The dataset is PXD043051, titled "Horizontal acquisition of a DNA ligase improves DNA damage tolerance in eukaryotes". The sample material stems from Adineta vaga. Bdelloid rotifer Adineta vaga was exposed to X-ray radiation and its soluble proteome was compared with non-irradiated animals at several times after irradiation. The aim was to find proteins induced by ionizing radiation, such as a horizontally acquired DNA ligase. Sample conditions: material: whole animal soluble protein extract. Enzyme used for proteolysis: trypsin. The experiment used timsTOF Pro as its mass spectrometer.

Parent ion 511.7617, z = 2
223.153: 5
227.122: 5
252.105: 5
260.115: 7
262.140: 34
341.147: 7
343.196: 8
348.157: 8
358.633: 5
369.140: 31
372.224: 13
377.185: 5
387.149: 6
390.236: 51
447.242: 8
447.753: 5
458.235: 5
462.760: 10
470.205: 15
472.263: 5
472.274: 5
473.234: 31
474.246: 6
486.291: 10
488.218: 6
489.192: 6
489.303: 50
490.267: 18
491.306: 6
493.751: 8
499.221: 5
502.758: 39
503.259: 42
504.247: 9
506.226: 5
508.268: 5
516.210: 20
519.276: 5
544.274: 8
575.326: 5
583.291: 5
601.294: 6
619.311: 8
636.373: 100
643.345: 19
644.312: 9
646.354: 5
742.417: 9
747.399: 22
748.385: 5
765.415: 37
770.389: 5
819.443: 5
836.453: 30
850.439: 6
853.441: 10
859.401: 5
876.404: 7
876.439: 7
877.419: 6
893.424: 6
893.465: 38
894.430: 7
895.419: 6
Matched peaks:
- y2+, 262.140
- y3+, 390.236
- y4+, 489.303
- y5+, 636.373
- y6+, 765.415
- y7+, 836.453
- y8+, 893.465
- y8++, 447.242
- b4+, 387.149
- b8+, 876.404
- y3-H2O+, 372.224
- y4-NH3+, 472.274
- y6-H2O+, 747.399
- y6-NH3+, 748.385
- y8-NH3+, 876.439
- b4-H2O+, 369.140
- b5-H2O+, 516.210
- p-H2O++, 502.758
- internal-VKD, 343.196
- internal-AEF, 348.157
- internal-FVKD, 490.267
- p-H2O++ 13C, 503.259
Matches:
- EGAEFVKDK	99%
PTMs: none
Molecular formula: C45H71N11O16
Precursor error: +0.8 ppm
Intensity explained: 65%
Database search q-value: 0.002
Measured neutral mass: 1021.509 Da
Termini: one end was not made by the enzyme
Order taken from the database: none